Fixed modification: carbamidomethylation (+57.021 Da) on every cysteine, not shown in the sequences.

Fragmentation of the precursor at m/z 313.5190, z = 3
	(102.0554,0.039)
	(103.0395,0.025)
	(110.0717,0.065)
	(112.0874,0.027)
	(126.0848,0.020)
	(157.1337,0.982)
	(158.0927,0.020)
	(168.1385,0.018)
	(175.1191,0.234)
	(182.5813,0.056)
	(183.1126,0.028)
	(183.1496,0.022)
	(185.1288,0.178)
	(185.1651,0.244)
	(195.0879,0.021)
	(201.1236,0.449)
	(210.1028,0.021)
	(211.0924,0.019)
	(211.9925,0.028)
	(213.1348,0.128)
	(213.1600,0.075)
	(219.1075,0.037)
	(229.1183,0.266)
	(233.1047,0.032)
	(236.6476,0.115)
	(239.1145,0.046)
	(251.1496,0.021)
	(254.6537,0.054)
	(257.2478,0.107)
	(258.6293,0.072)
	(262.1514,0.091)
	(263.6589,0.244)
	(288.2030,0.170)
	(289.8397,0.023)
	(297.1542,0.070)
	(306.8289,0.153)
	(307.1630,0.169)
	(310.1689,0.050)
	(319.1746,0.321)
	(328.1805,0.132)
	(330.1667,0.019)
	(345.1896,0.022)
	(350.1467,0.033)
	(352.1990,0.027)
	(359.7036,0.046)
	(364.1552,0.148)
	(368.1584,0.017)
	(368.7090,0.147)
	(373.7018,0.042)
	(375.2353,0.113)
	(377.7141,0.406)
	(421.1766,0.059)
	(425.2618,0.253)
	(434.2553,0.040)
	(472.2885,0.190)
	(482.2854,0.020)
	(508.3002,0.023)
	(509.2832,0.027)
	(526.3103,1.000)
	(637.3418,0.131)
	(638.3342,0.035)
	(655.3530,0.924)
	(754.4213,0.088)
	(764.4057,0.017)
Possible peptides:
  ALVETHLR (prob. 99%)
Modifications: none
Formula: C41H71N13O12
Precursor mass error: +0.7 ppm
Matched intensity: 79%
Cleavages seen: 7 of 7
Protein: TANK-binding kinase 1-binding protein 1 (TBKBP1, A7MCY6)
Protein positions: 153-160
Species: Homo sapiens
Measured neutral mass: 937.535 Da
Stretches of unproven order: none
Peaks accounted for: y4 526.3103, a2 157.1337, y5 655.3530, internal VE-CO 201.1236, y6²⁺ 377.7141, y5-H2O²⁺ 319.1746, internal VE 229.1183, y3 425.2618, y4²⁺ 263.6589, internal LV-CO 185.1651, y1 175.1191, b2 185.1288, y2 288.2030, y6-H2O²⁺ 368.7090, y5²⁺ 328.1805, y5-H2O 637.3418, y3²⁺ 213.1348, y6 754.4213, internal LV 213.1600, immonium H 110.0717, y4-H2O²⁺ 254.6537, internal TH 239.1145, y7²⁺ 434.2553, immonium E 102.0554, internal ETH-H2O 350.1467, y4-NH3 509.2832, internal THL 352.1990, immonium R-NH3 112.0874, y4-H2O 508.3002, y7³⁺ 289.8397, internal HL 251.1496, y1-NH3 158.0927, internal VET 330.1667, internal ETH 368.1584

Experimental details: Sample source (organism): Homo sapiens. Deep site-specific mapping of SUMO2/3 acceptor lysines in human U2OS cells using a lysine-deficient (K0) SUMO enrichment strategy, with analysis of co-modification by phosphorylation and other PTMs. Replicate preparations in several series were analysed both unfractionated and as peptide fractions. Sample conditions: strain: U2OS; material: cells; method: Q Exactive HF; fraction: F3. Proteolysis was carried out with trypsin. Fragmented using HCD.